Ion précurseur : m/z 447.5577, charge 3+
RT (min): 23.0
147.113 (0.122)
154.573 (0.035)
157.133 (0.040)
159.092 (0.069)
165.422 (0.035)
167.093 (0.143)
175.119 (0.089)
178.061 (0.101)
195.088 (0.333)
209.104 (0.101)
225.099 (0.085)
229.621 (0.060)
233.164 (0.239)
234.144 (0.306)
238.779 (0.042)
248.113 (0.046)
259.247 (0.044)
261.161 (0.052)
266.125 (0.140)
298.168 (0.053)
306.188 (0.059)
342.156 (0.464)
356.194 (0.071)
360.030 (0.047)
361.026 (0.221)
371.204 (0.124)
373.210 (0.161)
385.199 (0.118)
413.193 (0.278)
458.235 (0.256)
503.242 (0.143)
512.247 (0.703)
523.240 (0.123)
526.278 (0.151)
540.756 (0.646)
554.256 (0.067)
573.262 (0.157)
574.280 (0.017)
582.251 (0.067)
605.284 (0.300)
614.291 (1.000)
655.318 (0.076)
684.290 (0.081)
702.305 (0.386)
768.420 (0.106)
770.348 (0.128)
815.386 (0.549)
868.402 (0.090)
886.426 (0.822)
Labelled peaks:
y1: 147.11
int. GH-CO: 167.09
int. GH: 195.09
int. HA: 209.10
int. SH: 225.10
y4(2+): 229.62
a2: 233.16
y2: 234.14
b2: 261.16
int. GHA: 266.13
int. FGH: 342.16
y3: 371.20
int. FGHA: 413.19
y4: 458.24
y9-H2O(2+): 503.24
y9(2+): 512.25
b5: 526.28
y10(2+): 540.76
y5: 573.26
y11-H2O(2+): 605.28
y11(2+): 614.29
y6-H2O: 684.29
y6: 702.31
y7: 815.39
y8: 886.43
Peptide call: IFGHALEDSHSK [75%]; or IFGHAIEDSHSK [20%]
I/L variants: identical fragment masses.
Precursor neutral mass: 1339.651 Da

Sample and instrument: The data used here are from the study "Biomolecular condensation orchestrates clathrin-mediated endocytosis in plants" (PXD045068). The sample was taken from Arabidopsis thaliana. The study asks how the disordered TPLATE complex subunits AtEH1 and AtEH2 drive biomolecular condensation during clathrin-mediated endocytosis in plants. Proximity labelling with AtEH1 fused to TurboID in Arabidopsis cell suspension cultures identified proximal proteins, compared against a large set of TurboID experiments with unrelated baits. Proteolysis was carried out with trypsin. MS instrument: Q Exactive.